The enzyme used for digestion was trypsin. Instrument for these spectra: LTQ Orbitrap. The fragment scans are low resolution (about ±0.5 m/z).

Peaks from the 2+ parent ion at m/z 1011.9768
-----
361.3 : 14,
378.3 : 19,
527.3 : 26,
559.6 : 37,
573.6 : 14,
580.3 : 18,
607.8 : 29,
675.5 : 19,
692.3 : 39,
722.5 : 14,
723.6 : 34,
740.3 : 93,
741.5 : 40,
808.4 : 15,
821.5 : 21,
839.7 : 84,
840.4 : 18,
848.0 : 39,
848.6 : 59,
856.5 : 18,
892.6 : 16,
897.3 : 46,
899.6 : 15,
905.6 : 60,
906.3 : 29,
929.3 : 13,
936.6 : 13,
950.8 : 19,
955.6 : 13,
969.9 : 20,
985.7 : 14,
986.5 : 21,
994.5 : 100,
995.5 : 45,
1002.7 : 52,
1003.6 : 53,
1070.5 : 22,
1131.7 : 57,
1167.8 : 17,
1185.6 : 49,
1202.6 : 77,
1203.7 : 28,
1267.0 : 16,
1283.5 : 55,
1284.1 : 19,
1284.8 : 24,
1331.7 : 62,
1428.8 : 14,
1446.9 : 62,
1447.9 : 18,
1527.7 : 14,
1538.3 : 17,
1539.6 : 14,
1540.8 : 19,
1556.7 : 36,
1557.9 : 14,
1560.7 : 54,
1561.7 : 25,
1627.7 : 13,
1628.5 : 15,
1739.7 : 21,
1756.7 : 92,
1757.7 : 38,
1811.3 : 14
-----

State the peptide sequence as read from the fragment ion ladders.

The precursor's neutral mass is 2021.939 Da, given m/z 1011.9768 and charge 2+.

Starting from water plus a proton (19.018), the y series reads from the C-terminus:
y? 580.3: +561.3 = an unresolved gap
y? 740.3: +160.0 = C(+57.02)
y? 839.7: +99.4 = V
y? 1002.7: +163.0 = Y
y? 1131.7: +129.0 = E
y? 1202.6: +70.9 = A
y? 1331.7: +129.1 = E
y? 1446.9: +115.2 = D
y? 1560.7: +113.8 = N
MH+ - last y ion: 462.2 = an unresolved gap

The b ladder begins at 1.007 (a proton) and is read from the N-terminus:
b? 692.3: +691.3 = an unresolved gap
b? 821.5: +129.2 = E
b? 892.6: +71.1 = A
b? 1283.5: +390.9 = an unresolved gap
b? 1556.7: +273.2 = a gap consistent with C(+57.02) + L/I, or S + W
b? 1627.7: +71.0 = A
b? 1756.7: +129.0 = E
Going from the last b ion to the whole peptide (MH+ minus water): 248.2 = a gap consistent with F + T, or M(+15.99) + T

The complement of y 580.3 lies 113.0 from b 1556.7: L/I

That gives [gap 462.2]NDEAEYVC[+57.0215]LAE[gap 248.2]; these steps do not settle the rest. Mass does not tell L from I, so L stands for either.

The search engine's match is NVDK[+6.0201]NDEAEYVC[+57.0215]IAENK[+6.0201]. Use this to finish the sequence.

Gap 462.2 -> NVDK[+6.0201] (462.253)
Gap 248.2 -> NK[+6.0201] (248.158)
Whole peptide: calculated 2021.940 Da, measured 2021.939.

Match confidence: 0.99
Peak labels: 378.3 -> y3-H2O, 580.3 -> y5, 675.5 -> b6-NH3, 692.3 -> b6, 722.5 -> b12(2+) or y6-H2O, 740.3 -> y6, 821.5 -> b7, 839.7 -> y7, 848.0 -> y14(2+), 892.6 -> b8, 905.6 -> y15(2+), 1002.7 -> y8, 1131.7 -> y9, 1202.6 -> y10, 1203.7 -> y10+i, 1283.5 -> b11, 1331.7 -> y11, 1446.9 -> y12, 1447.9 -> y12+i, 1539.6 -> b13-NH3, 1556.7 -> b13, 1560.7 -> y13, 1561.7 -> y13+i, 1627.7 -> b14, 1739.7 -> b15-NH3, 1756.7 -> b15, 1757.7 -> b15+i